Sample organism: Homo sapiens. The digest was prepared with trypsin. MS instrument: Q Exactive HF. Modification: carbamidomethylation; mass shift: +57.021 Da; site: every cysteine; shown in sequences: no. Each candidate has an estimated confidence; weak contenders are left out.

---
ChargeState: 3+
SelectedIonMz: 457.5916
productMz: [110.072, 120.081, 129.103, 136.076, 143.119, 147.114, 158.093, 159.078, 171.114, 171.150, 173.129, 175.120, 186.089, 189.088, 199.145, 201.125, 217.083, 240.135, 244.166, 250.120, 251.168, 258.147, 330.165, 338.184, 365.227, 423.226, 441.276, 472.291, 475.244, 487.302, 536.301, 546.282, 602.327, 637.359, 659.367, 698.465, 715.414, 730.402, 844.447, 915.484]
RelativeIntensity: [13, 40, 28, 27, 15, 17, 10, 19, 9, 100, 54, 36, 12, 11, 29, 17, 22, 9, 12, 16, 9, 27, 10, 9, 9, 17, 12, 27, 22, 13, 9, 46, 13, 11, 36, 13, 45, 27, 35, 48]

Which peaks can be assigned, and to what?
immonium H	110.072
immonium Y	136.076
internal-VA-CO	143.119
internal-AN-CO	158.093
internal-TG	159.078
internal-VA	171.114
a2	171.150
internal-VT-CO	173.129
internal-AN	186.089
b2	199.145
internal-VT	201.125
internal-VTG-H2O	240.135
internal-VTG	258.147
y2	338.184
y3	475.244
y4	546.282
y5	659.367
y6	730.402
y7	844.447
y8	915.484

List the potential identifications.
{"VVTGVANALAHRY": 0.99}

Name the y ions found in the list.
y2, y3, y4, y5, y6, y7 and y8.

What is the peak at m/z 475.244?
At m/z 475.244 the ion is y3, which denotes the last 3 residues (HRY), charge 1+.

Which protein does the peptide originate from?
Hemoglobin fetal subunit beta (P02081, Bos taurus), residues 132 to 144.

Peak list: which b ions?
b2.